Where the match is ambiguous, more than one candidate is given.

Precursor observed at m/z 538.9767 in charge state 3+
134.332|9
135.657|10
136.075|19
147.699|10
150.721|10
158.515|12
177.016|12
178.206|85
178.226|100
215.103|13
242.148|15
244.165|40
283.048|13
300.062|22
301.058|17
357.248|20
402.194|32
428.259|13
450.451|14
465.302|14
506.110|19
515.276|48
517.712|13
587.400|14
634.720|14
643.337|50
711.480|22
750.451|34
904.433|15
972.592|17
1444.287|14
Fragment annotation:
y2 244.165
y3 357.248
b3 402.194
b4 515.276
b5 643.337
y6 711.480
b7 904.433
y8 972.592
Putative peptide: RNMLQFNLQILPK
Posterior probability: 99%
Chemical formula: C73H123N21O18S
Calculated monoisotopic mass: 1613.9076 Da
Matched intensity: 33%
From protein: Eukaryotic translation initiation factor 3 subunit D (EIF3D, O15371)
Residues: 112-124
Protein's organism: Homo sapiens
Observed mass: 1613.908 Da
Residues the ladder does not order: R1-M3, F6-N7, L8-I10, P12-K13

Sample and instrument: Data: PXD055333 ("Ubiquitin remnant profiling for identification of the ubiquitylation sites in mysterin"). Sample: Homo sapiens. Sample conditions: strain: HEK293T; material: cells; genotype: mysterin RING finger and RZ finger mutant (H4014N/H4509A) overexpression; extract: K-ε-GG ubiquitin remnant peptide enrichment. The sample was digested using trypsin. The measurements used Orbitrap Fusion Lumos as the mass spectrometer and HCD for fragmentation.